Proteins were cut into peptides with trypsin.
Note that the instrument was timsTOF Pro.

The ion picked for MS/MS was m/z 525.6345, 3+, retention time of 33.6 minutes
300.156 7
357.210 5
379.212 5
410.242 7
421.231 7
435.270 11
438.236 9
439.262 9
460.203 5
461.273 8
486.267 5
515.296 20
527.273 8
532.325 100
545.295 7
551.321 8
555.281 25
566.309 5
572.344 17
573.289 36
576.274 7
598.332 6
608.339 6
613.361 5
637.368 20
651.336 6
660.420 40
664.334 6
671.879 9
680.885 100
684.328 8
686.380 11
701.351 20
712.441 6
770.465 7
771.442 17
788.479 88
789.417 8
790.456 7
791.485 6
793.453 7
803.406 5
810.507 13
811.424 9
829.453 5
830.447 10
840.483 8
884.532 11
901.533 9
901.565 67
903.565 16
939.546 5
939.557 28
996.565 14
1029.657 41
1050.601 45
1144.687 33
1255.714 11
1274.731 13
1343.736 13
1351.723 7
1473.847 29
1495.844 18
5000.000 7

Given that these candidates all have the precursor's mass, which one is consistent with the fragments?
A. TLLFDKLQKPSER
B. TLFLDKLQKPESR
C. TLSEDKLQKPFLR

C - TLSEDKLQKPFLR. How many b and y ions does each candidate match? 2 for A, 2 for B and 10 for C.

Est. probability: 0.99
Assignments:
435.270 → y3
460.203 → internal-SEDK
515.296 → y4-17
532.325 → y4
637.368 → y10^2
660.420 → y5
671.879 → y11-18^2
680.885 → y11^2
788.479 → y6
884.532 → y7-17
901.565 → y7
1029.657 → y8
1144.687 → y9
1255.714 → y10-18
1343.736 → y11-17
1473.847 → y12